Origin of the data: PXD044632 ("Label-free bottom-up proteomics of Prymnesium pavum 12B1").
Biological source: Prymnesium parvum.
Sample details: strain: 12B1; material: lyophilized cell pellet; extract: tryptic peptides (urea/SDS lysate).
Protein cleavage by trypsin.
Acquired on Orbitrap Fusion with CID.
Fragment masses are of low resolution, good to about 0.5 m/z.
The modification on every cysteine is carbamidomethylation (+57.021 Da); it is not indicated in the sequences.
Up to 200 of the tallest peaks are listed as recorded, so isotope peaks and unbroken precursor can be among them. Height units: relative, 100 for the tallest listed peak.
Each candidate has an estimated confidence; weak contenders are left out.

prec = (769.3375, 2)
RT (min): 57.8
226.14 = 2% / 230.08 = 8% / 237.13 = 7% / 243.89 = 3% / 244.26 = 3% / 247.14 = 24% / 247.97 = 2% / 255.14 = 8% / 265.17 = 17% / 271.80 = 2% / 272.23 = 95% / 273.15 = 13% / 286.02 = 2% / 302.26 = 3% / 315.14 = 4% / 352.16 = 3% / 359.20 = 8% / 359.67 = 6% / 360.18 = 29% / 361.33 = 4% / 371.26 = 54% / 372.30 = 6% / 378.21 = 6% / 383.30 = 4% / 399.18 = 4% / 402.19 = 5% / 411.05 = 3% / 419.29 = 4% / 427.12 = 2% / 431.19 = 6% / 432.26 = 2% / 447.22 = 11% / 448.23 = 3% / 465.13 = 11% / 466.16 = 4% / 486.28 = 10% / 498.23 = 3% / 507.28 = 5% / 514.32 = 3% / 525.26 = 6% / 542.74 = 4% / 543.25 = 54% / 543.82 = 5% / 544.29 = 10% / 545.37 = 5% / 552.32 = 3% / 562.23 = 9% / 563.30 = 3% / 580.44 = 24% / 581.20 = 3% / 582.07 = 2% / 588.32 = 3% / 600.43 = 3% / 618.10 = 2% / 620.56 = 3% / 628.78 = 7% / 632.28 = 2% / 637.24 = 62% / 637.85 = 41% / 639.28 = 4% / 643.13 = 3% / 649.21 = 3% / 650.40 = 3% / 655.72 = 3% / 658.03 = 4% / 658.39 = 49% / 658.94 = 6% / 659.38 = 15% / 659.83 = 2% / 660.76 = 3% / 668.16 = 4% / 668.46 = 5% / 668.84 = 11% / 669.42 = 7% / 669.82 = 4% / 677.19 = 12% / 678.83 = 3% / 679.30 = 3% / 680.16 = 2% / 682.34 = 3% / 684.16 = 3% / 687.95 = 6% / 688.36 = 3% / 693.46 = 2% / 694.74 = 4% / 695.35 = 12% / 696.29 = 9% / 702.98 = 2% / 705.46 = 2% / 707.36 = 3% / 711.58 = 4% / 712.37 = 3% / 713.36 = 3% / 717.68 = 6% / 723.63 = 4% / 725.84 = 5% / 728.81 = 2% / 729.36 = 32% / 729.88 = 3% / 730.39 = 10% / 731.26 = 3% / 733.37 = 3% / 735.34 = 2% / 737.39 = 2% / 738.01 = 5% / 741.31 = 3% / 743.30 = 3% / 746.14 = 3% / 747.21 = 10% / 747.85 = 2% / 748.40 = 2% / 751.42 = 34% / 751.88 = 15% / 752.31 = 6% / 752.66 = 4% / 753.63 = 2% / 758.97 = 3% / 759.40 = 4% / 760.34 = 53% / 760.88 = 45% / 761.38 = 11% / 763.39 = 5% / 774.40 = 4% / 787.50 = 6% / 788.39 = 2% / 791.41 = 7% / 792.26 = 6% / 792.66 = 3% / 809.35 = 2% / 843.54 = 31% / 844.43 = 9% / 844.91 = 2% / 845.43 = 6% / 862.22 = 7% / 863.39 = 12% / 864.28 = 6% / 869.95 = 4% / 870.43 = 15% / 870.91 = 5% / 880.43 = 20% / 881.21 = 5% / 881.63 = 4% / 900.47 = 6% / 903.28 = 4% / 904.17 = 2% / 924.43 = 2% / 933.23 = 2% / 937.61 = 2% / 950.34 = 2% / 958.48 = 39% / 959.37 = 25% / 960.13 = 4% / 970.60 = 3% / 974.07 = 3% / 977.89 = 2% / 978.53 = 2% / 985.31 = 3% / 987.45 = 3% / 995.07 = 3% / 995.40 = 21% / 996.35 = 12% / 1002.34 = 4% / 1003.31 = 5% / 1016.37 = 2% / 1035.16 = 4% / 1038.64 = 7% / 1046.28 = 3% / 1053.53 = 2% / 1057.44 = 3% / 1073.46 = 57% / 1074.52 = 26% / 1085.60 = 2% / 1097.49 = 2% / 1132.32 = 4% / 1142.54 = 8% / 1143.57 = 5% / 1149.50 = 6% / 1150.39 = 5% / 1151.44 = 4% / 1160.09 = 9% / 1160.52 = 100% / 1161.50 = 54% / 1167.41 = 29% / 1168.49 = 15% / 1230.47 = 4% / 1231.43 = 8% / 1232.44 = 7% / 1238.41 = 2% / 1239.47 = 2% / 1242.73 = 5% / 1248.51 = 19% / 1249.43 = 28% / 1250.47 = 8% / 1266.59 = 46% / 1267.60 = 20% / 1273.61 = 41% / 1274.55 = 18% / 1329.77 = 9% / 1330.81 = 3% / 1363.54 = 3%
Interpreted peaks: 272.23 -> y2, 371.26 -> y3, 486.28 -> y4, 543.25 -> y5, 658.39 -> y6, 729.36 -> y7, 843.54 -> y8, 958.48 -> y9, 1073.46 -> y10, 1160.52 -> y11, 1273.61 -> y12, 637.24 -> y12^2, 265.17 -> b2, 378.21 -> b3, 465.13 -> b4, 580.44 -> b5, 695.35 -> b6, 809.35 -> b7, 880.43 -> b8, 995.40 -> b9, 1167.41 -> b11, 1266.59 -> b12, 1363.54 -> b13, 1142.54 -> y11-18, 247.14 -> b2-18, 360.18 -> b3-18, 447.22 -> b4-18, 562.23 -> b5-18, 791.41 -> b7-18, 863.39 -> b8-17, 1149.50 -> b11-18, 1248.51 -> b12-18, 1249.43 -> b12-17, 237.13 -> a2, 552.32 -> a5, 760.34 -> precursor-18^2, 361.33 -> b3-18 iso1, 372.30 -> y3 iso1, 448.23 -> b4-18 iso1, 466.16 -> b4 iso1, 563.30 -> b5-18 iso1, 844.43 -> y8 iso1, 864.28 -> b8-17 iso1, 959.37 -> y9 iso1, 996.35 -> b9 iso1, 1074.52 -> y10 iso1, 1161.50 -> y11 iso1, 1168.49 -> b11 iso1, 1250.47 -> b12-17 iso1, 1267.60 -> b12 iso1, 1274.55 -> y12 iso1
Sequences that fit:
1. YTLSDDNADGDVPR (99%)
PTMs: none | Elemental formula: C63H96N18O27 | Calculated mass: 1536.6692 Da | Mass error: -5.7 ppm | Intensity explained: 62% | Backbone bonds with an ion: 12 of 13 | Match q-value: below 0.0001 | Protein's organism: Prymnesium parvum | Residues the ladder does not order: Y1-T2